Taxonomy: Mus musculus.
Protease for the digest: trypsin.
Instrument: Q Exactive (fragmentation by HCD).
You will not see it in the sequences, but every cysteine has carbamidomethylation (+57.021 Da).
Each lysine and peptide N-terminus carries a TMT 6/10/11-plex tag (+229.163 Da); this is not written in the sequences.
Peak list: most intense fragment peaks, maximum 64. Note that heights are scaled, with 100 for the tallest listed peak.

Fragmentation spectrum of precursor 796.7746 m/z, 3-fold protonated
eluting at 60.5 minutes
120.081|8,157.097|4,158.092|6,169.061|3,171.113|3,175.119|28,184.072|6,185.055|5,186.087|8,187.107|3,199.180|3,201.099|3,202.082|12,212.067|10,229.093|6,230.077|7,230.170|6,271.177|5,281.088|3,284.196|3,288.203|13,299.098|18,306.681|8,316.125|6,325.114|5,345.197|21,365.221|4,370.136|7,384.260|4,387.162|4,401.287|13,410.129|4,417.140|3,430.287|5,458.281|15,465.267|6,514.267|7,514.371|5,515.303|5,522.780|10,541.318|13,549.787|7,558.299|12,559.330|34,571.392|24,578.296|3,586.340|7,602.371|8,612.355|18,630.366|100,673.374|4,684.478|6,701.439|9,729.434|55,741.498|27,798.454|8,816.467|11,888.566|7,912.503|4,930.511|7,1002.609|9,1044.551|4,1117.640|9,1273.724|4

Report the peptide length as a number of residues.
Its length is 21 residues.

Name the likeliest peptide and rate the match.
1) DLTAVSNNAGVDNFGLGLLLR	0.99

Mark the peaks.
175.119 [y1] | 288.203 [y2] | 401.287 [y3] | 514.371 [y4] | 571.392 [y5] | 684.478 [y6] | 741.498 [y7] | 888.566 [y8] | 1002.609 [y9] | 1117.640 [y10] | 1273.724 [y12] | 345.197 [b1] | 458.281 [b2] | 559.330 [b3] | 630.366 [b4] | 729.434 [b5] | 816.467 [b6] | 930.511 [b7] | 1044.551 [b8] | 158.092 [y1-NH3] | 271.177 [y2-NH3] | 384.260 [y3-NH3] | 541.318 [b3-H2O] | 612.355 [b4-H2O] | 798.454 [b6-H2O] | 912.503 [b7-H2O] | 430.287 [a2] | 602.371 [a4] | 701.439 [a5] | 157.097 [GV internal] | 171.113 [AV internal] | 184.072 [SN-H2O internal] | 186.087 [NA internal] | 187.107 [VS internal] | 201.099 [NN-CO internal] | 202.082 [SN internal] | 229.093 [NN internal] | 230.077 [DN internal] | 284.196 [LGL internal] | 316.125 [SNN internal] | 387.162 [SNNA internal] | 120.081 [immonium F] | 230.170 [whole tag]